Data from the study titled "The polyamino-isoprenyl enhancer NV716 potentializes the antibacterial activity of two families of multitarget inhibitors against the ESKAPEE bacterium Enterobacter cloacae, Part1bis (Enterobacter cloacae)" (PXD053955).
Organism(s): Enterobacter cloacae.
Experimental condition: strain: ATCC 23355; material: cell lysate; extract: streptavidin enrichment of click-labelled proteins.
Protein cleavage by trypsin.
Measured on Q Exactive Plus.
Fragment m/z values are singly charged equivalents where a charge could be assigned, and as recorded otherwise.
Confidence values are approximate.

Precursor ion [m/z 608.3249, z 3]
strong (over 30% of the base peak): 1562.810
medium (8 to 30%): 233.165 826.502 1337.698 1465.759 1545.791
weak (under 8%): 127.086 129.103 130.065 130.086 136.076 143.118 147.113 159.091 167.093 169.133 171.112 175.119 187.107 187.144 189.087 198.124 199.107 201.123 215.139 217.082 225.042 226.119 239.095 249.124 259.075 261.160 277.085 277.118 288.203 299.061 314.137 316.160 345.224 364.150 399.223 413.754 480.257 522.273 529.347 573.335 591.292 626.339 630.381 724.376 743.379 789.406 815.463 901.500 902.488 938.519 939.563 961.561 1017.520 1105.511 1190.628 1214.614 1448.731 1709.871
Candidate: IFPQFNDRFEAIAVR, 99%
Calculated monoisotopic mass: 1821.9526 Da | Precursor error: +0.1 ppm | Matched intensity: 68% | Cleavages seen: 9 of 14 | Neutral mass: 1821.953 Da | Order taken from the database: N6-D7, R8-E10, A11-I12, A13-V14
Ions assigned:
143.12 internal-AV-CO
171.11 internal-AV
175.12 y1
198.12 internal-PQ-CO
226.12 internal-PQ
233.17 a2
249.12 internal-FE-CO
261.16 b2
277.12 internal-FE
345.22 y3
529.35 y5
724.38 y12-H2O 2+
961.56 y8
1190.63 y10
1337.70 y11
1448.73 y12-NH3
1465.76 y12
1545.79 y13-NH3
1562.81 y13
1709.87 y14